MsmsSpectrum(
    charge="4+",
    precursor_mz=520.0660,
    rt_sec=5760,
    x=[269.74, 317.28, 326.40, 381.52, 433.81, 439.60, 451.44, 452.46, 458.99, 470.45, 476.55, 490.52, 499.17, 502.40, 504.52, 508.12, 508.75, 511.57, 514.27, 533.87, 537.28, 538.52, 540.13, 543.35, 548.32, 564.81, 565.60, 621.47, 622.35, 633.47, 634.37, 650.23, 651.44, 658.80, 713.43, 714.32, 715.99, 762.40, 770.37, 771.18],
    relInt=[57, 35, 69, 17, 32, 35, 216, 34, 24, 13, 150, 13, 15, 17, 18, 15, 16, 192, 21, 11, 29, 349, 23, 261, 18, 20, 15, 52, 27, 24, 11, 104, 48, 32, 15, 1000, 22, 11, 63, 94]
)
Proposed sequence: [TMTpro]-LGWVRPDLGQLSK[TMTpro]
Confidence: 99%
Mods: a TMTpro tag on the N-terminus and a TMTpro tag on K13 | Molecular formula: C83[13C]14H159N21[15N]4O24 | Monoisotopic mass: 2076.2341 Da | Precursor error: +0.4 ppm | Share of listed intensity explained: 59% | Cleavages seen: 6 of 12 | Protein: NADH dehydrogenase [ubiquinone] 1 alpha subcomplex subunit 8 (Ndufa8, Q9DCJ5) | Residues: 115-127 | Species: Mus musculus
Annotation: y2++ 269.74 | y3++ 326.40 | y1 451.44 | y1 M+1 452.46 | b5++ 458.99 | y2 538.52 | b8++ 621.47 | b9++ 650.23 | b10++ 714.32

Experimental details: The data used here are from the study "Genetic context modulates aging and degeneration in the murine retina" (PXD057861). Sampled organism(s): Mus musculus. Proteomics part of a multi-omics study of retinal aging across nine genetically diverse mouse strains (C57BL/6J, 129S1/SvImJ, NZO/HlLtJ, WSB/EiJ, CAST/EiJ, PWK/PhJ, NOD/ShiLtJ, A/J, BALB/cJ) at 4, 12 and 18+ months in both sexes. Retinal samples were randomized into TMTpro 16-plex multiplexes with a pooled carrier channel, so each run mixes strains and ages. Conditions of this sample: material: retina; mixed conditions: nine mouse strains at 4, 12 and 18 months, both sexes, plus pooled carrier channel. The peptides come from proteins digested with trypsin. Instrument = Orbitrap Eclipse; fragmentation = CID. Fragment m/z values are accurate only to about 0.5.